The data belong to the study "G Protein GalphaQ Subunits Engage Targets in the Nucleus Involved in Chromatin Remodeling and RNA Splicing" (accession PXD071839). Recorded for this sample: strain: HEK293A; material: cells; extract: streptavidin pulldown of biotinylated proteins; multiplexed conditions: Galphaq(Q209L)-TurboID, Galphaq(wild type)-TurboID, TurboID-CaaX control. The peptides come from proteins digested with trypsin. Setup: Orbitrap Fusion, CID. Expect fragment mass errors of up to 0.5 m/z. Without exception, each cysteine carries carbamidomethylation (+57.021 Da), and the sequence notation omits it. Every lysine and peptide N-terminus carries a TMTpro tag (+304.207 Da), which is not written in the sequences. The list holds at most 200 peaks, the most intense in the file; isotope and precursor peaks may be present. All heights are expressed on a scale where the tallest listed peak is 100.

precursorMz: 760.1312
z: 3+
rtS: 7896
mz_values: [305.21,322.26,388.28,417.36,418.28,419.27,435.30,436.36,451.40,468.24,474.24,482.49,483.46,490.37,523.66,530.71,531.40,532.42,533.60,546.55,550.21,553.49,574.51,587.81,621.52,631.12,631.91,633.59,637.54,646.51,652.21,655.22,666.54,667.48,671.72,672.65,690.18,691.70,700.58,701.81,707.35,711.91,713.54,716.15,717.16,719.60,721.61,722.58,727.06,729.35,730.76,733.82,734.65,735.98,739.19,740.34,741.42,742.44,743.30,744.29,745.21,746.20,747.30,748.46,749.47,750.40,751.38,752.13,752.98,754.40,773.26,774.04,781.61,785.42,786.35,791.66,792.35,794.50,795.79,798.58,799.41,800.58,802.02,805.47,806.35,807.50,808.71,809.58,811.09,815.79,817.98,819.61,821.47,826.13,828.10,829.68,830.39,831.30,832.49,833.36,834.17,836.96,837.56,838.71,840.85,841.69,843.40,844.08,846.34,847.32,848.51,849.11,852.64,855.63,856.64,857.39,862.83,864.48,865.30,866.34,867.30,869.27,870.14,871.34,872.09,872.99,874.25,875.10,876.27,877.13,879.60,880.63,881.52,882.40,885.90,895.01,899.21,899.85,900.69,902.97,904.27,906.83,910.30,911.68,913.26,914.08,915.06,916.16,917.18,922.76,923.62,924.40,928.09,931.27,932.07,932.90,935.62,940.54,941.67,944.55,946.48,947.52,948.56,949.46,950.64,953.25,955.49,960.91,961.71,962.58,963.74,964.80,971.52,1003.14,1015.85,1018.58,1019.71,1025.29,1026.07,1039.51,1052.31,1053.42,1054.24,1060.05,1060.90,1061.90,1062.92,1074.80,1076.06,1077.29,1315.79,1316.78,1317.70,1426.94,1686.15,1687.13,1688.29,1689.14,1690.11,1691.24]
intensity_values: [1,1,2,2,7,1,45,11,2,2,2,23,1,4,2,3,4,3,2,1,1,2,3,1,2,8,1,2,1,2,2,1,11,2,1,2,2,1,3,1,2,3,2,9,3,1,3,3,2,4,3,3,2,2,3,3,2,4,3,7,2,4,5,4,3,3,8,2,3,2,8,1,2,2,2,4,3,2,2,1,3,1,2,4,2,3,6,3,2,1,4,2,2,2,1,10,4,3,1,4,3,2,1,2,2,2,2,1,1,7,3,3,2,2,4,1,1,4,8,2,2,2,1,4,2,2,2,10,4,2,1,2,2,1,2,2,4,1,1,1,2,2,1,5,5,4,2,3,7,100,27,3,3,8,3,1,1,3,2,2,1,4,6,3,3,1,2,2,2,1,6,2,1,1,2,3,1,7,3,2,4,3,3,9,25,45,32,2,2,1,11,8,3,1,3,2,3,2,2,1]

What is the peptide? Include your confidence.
{"LLKPSLAVNLADPYR": "firm, 99%"}

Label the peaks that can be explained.
y3 (435.30), y3 isotope (436.36), b3(2+) (482.49), b2 (531.40), b6(2+) (631.12), b7(2+) (666.54), b8(2+) (716.15), b10(2+) (829.68), b11(2+) (865.30), b12(2+) (922.76), y14(2+) (931.27), y8 (947.52), b3 (963.74), b3 isotope (964.80), y9 (1018.58), y9 isotope (1019.71), b4 (1060.90), y12 (1315.79), y12 isotope (1316.78)

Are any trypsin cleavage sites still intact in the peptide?
It has none.

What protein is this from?
Transcription factor JunB (JUNB, P17275), residues 34 to 48.

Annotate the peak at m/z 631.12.
Ion b6(2+) is the peak at m/z 631.12: the first 6 residues (LLKPSL), charge 2+.

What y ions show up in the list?
y3, y8, y9, y12 and y14.